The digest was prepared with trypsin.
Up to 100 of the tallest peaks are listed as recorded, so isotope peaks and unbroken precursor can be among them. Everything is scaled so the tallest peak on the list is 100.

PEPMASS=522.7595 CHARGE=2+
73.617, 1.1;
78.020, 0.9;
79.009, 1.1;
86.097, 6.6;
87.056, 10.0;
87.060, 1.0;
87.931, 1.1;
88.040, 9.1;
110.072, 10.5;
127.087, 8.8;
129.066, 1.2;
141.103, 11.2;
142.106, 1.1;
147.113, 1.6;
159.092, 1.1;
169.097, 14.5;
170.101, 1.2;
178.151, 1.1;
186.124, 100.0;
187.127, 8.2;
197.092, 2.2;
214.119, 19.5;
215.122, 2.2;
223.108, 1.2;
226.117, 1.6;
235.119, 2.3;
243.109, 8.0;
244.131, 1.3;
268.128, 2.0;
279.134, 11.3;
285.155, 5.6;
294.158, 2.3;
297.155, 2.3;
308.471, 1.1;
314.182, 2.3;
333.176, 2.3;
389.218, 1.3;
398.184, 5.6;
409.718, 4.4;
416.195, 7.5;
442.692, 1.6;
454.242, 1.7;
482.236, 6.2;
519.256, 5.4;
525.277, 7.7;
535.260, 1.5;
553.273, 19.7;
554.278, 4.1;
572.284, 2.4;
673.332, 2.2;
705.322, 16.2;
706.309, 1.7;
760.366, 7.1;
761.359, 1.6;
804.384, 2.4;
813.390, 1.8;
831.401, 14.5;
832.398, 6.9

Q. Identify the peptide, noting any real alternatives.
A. NVASTGVHPY (confidence 0.99)

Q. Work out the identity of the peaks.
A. y2 +PY at 279.134 | y3 +H at 416.195 | y5 +GV at 572.284 | y6 +T at 673.332 | y7 +S at 760.366 | y8 +A at 831.401 | b2 +NV at 214.119 | b3 +A at 285.155 | y3-H2O at 398.184 | y8-H2O at 813.390 | b2-NH3 at 197.092 | b3-NH3 at 268.128 | a1 at 87.056 | a2 at 186.124 | internal-HP at 235.119 | internal-GVH at 294.158 | imm H at 110.072 | a2 M+1 at 187.127 | b2 M+1 at 215.122 | y8 M+1 at 832.398

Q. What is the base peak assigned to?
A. m/z 186.124 is assigned as a2, that is, the first 2 residues (NV), charge 1+, minus CO.